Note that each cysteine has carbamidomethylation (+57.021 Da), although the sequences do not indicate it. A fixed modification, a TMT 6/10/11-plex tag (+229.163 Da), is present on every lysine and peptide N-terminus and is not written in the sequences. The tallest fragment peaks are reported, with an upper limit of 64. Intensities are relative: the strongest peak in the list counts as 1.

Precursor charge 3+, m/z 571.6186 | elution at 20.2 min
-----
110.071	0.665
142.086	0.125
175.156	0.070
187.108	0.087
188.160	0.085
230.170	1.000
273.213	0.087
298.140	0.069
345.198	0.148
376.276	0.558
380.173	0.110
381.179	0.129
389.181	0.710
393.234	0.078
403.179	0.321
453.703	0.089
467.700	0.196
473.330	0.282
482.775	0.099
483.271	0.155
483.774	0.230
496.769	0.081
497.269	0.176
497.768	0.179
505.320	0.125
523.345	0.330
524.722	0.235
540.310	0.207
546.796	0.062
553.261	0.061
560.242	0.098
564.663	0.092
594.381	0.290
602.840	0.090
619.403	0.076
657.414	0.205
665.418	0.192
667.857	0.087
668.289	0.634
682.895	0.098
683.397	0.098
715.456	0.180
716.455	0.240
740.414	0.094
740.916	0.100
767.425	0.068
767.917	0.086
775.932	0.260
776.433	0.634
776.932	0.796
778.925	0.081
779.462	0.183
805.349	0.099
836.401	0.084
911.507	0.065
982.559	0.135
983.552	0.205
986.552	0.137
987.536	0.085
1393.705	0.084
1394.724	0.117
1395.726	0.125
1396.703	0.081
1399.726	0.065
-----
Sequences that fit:
1. YCDHENAAFK | 99%
Modified residues: only the fixed ones
Calculated monoisotopic mass: 1711.8394 Da
Matched intensity: 39%
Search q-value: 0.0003
What each peak is: 110.071 (imm. H); 230.170 (tag ion); 376.276 (y1); 393.234 (b1); 403.179 (b4 2+); 467.700 (b5 2+); 523.345 (y2); 524.722 (b6 2+); 553.261 (b2); 560.242 (b7 2+); 594.381 (y3); 665.418 (y4); 668.289 (b3); 779.462 (y5); 805.349 (b4)

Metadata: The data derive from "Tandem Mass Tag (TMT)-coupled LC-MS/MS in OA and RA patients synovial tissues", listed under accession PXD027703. Taxon: Homo sapiens. Sample conditions: run type: fraction series; material: synovial tissue; mixed groups: rheumatoid arthritis pools and osteoarthritis pools; extract: high pH reversed-phase peptide fraction. Enzyme: trypsin. The peptide ions were fragmented by HCD; the mass spectrometer was Q Exactive.